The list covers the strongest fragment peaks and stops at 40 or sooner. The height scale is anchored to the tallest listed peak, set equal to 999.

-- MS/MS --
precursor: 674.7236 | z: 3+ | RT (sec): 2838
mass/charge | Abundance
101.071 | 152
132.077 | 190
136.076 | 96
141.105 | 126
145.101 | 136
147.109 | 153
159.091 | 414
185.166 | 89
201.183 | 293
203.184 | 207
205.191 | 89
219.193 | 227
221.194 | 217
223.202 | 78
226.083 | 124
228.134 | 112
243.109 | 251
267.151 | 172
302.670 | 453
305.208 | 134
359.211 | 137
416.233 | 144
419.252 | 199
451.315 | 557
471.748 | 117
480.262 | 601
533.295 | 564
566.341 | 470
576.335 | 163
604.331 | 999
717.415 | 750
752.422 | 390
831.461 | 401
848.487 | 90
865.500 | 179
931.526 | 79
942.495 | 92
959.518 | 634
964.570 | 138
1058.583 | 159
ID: (+304.21)-NNALNQVVLWDK(+304.21)
Conf.: secure, 99%
Modified residues: an iTRAQ 8-plex tag on the N-terminus and an iTRAQ 8-plex tag on K12; Formula: C77[13C]14H148N24[15N]2O25; Share of listed intensity explained: 63%; Cleavages seen: 11 of 11; Observed mass: 2021.149 Da; Order not shown by the fragments: none
Fragment assignments: 101.071: Imm-Q; 159.091: Imm-W; 228.134: internal LN; 243.109: internal NQ; 419.252: b1; 451.315: y1; 533.295: b2; 566.341: y2; 576.335: a3; 604.331: b3; 717.415: b4; 752.422: y3; 831.461: b5; 865.500: y4; 931.526: a6; 942.495: b6-NH3; 959.518: b6; 964.570: y5; 1058.583: b7

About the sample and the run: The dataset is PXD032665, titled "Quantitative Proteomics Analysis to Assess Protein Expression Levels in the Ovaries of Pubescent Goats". The sample derives from Capra hircus. The sample: strain: Anhui white goat; material: ovary; itraq mix: prepubertal and pubertal ovaries. Enzyme: trypsin. Mass spectrometer: Q Exactive HF.